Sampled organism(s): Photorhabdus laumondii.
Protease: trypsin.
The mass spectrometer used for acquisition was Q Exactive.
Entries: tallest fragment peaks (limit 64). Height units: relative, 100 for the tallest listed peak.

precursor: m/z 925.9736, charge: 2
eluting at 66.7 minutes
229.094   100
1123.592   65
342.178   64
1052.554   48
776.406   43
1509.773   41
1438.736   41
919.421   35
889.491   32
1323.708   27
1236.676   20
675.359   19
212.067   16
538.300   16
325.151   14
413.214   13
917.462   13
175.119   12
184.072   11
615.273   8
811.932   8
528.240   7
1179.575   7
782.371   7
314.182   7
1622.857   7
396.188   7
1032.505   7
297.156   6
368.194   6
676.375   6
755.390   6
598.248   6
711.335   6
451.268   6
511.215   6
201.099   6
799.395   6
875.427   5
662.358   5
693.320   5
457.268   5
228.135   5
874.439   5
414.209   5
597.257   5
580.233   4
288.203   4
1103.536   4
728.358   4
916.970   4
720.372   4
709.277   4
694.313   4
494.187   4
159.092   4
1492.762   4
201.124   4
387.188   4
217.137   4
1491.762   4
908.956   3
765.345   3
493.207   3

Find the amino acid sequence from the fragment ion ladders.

Given a precursor m/z of 925.9736 and a charge of 2+, the neutral mass equals 1849.933 Da.

y series read C-terminus first; origin at water plus a proton (19.018):
y1 175.119: +156.101 = R
y2 288.203: +113.084 = L/I
y3 451.268: +163.065 = Y
y4 538.300: +87.032 = S
y5 675.359: +137.059 = H
y6 776.406: +101.047 = T
y7 889.491: +113.085 = L/I
y8 1052.554: +163.063 = Y
y9 1123.592: +71.038 = A
y10 1236.676: +113.084 = L/I
y11 1323.708: +87.032 = S
y12 1438.736: +115.028 = D
y13 1509.773: +71.037 = A
y14 1622.857: +113.084 = L/I
Step from the final y ion to the whole peptide (MH+): 228.08 = a gap that could be M + P, or N + N

b-ion ladder, read starting at the N-terminus, from a single proton (1.007):
b2 229.094: +228.087 = a gap that could be M + P, or N + N
b3 342.178: +113.084 = L/I
b4 413.214: +71.036 = A
b5 528.240: +115.026 = D
b6 615.273: +87.033 = S
b7 728.358: +113.085 = L/I
b8 799.395: +71.037 = A

That gives [gap 228.087]LADSLAYLTHSYLR; these steps do not settle the rest. Mass does not tell L from I, so L stands for either.

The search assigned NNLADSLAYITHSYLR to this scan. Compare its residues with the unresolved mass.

- NN: calculated 228.086, observed 228.087
The peptide's calculated mass is 1849.932 Da.

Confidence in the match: almost certain, 99%
Annotation: 175.119: y1 +R; 288.203: y2 +L; 451.268: y3 +Y; 538.300: y4 +S; 675.359: y5 +H; 776.406: y6 +T; 889.491: y7 +I; 1052.554: y8 +Y; 1123.592: y9 +A; 1236.676: y10 +L; 1323.708: y11 +S; 662.358: y11(2+); 1438.736: y12 +D; 1509.773: y13 +A; 755.390: y13(2+); 1622.857: y14 +L; 811.932: y14(2+); 229.094: b2 +NN; 342.178: b3 +L; 413.214: b4 +A; 528.240: b5 +D; 615.273: b6 +S; 728.358: b7 +L; 799.395: b8 +A; 782.371: b14(2+); 1491.762: y13-H2O; 212.067: b2-NH3; 325.151: b3-NH3; 396.188: b4-NH3; 511.215: b5-NH3; 598.248: b6-NH3; 711.335: b7-NH3; 201.099: a2; 314.182: a3; 916.970: p-H2O(2+); 917.462: p-NH3(2+); 201.124: internal SL; 228.135: internal NL; 387.188: internal LADS; 1492.762: y13-H2O+i